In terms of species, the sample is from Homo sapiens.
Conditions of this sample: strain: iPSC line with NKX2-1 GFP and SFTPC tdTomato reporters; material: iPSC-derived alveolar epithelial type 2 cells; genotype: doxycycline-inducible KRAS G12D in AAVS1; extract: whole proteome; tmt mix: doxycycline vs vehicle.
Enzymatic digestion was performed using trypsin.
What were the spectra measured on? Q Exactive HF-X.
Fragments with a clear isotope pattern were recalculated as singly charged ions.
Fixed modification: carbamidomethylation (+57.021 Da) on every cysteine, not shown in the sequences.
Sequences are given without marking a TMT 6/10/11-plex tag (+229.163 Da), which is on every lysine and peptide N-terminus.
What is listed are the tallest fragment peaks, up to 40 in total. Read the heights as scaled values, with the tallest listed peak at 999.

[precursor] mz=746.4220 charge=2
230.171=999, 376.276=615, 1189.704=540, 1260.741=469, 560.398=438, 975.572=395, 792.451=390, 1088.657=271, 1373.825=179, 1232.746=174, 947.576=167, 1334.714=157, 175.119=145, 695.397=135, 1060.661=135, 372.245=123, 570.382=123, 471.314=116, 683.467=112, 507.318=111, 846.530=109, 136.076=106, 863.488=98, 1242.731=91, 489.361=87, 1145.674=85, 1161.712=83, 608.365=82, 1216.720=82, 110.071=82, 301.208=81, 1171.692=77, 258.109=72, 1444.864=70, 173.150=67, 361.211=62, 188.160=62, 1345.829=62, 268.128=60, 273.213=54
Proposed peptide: AAVVLYVENER
Conf.: probable
Mods: only the fixed ones
Molecular formula: C64[13C]4H111N16[15N]O20
Calculated mass: 1490.8296 Da
Precursor error: -0.1 ppm
Intensity explained: 27%
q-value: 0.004
Source protein: Glucose-6-phosphate 1-dehydrogenase (G6PD, P11413)
Residues: 338-348
Neutral mass: 1490.829 Da
Residues the ladder does not order: V7-E10
Annotation:
immonium Y	136.08
y1	175.12
tag ion	230.17
a1	273.21
b1	301.21
b2	372.25
b3	471.31
b4	570.38
b5	683.47
b6	846.53